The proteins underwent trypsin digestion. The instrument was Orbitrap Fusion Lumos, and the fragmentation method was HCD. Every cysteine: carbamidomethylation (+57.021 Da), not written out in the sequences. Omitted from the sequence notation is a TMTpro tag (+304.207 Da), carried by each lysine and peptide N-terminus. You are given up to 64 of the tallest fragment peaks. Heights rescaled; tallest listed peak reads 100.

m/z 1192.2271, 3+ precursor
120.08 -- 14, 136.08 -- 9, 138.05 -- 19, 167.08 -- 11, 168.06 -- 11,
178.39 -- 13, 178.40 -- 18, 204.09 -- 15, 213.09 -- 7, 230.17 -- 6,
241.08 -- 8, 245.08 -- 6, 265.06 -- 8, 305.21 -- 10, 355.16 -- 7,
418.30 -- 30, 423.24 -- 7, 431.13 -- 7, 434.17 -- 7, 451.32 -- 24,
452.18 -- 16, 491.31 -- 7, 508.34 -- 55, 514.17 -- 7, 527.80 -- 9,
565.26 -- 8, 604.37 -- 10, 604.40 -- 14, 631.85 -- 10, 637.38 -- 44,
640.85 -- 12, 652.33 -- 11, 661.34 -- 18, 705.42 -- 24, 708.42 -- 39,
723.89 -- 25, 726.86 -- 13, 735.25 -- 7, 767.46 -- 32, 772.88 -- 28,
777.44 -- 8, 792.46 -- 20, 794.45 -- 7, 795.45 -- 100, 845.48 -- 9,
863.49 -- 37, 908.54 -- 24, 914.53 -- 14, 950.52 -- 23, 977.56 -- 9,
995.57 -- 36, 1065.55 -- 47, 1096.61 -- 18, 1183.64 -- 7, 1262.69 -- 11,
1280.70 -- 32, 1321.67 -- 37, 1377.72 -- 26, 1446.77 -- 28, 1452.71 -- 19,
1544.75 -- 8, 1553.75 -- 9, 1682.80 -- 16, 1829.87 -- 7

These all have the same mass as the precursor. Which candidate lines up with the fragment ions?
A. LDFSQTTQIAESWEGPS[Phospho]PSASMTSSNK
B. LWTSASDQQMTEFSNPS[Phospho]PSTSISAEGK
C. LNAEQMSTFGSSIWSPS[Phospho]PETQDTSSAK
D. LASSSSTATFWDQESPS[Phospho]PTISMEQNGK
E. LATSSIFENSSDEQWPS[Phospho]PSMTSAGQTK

B; LWTSASDQQMTEFSNPS[Phospho]PSTSISAEGK. Ion types: b and y; matched: 2 for A, 25 for B, 2 for C, 3 for D and 2 for E.

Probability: 0.90
Fragment matches:
120.08 imm. F
265.06 internal PS[Phospho]
305.21 whole tag
418.30 b1
451.32 y1
491.31 y2-NH3
508.34 y2
604.37 b2
631.85 y10-H2O^2
637.38 y3
640.85 y10^2
705.42 b3
708.42 y4
723.89 y12-H3PO4^2
772.88 y12^2
777.44 y5-H2O
792.46 b4
795.45 y5
845.48 b5-H2O
863.49 b5
908.54 y6
950.52 b6
977.56 y7-H2O
995.57 y7
1065.55 b7
1096.61 y8
1183.64 y9
1262.69 y10-H2O
1280.70 y10
1321.67 b9
1446.77 y12-H3PO4
1452.71 b10
1544.75 y12
1553.75 b11
1682.80 b12
1829.87 b13